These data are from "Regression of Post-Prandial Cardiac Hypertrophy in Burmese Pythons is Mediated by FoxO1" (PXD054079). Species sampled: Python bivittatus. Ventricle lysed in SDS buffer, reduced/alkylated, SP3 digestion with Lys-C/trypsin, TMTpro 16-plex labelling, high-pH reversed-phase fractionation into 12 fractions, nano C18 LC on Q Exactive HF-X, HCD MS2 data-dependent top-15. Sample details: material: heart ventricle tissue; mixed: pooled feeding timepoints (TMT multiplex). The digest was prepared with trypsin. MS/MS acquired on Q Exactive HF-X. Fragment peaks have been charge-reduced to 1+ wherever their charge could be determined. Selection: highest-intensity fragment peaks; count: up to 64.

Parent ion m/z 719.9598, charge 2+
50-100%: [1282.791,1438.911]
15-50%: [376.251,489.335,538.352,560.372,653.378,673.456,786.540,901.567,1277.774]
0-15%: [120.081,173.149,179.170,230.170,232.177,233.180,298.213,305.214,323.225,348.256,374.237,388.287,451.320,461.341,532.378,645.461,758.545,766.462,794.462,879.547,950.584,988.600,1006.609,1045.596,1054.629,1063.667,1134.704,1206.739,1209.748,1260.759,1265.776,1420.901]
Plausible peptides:
#1 [+304.2071]-ALALIDSK[+304.2071]	99%
Explained intensity: 69%; Backbone bonds with an ion: 7 of 7; Neutral mass: 1437.905 Da; Order not fixed by the main ion series: none
Ions assigned: 451.320 is y1, 538.352 is y2, 653.378 is y3, 766.462 is y4, 879.547 is y5, 950.584 is y6, 1063.667 is y7, 376.251 is b1, 489.335 is b2, 560.372 is b3, 673.456 is b4, 786.540 is b5, 901.567 is b6, 988.600 is b7, 348.256 is a1, 461.341 is a2, 532.378 is a3, 645.461 is a4, 758.545 is a5, 1438.911 is prec, 298.213 is LAL internal, 305.214 is whole tag